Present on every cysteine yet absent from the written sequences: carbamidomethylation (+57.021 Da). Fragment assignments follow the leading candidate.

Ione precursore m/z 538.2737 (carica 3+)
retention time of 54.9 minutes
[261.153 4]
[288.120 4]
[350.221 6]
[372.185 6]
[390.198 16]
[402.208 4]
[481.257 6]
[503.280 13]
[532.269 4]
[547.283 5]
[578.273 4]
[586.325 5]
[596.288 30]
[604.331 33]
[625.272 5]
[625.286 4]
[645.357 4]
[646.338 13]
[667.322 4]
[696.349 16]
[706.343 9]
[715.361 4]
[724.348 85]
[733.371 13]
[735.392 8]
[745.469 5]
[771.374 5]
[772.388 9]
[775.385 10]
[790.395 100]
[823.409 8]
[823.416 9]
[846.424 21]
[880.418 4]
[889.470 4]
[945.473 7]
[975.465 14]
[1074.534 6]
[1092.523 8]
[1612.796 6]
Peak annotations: y3+ +GGK = 261.153 | y4+ +E = 390.198 | y5+ +L = 503.280 | y6+ +T = 604.331 | y7+ +E = 733.371 | y8+ +G = 790.395 | y9+ +V = 889.470 | b3+ +HLV = 350.221 | b4+ +M = 481.257 | b5+ +D = 596.288 | b6+ +A = 667.322 | b7+ +G = 724.348 | b8+ +V = 823.416 | b9+ +G = 880.418 | y4-H2O+ = 372.185 | y6-H2O+ = 586.325 | y7-H2O+ = 715.361 | y8-H2O+ = 772.388 | b5-H2O+ = 578.273 | b7-H2O+ = 706.343 | b11-H2O+ = 1092.523 | a7+ = 696.349 | precursor-H2O+++ = 532.269 | precursor+ = 1612.796 | int. GET = 288.120
Interpretation: HLVMDAGVGETLEGGK - very high, 99%
Formula: C68H113N19O24S | Theoretical neutral mass: 1611.7927 Da | Error: +4.1 ppm | Cleavages seen: 11 of 15 | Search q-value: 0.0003
Probably co-isolated: VEAEVEAEAK (2+), giving y6+ = 646.338 | y7+ = 775.385 | y8+ = 846.424 | y9+ = 975.465

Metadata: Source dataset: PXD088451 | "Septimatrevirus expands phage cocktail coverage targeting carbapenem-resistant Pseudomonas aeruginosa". Protein cleavage by trypsin. Measured on timsTOF HT.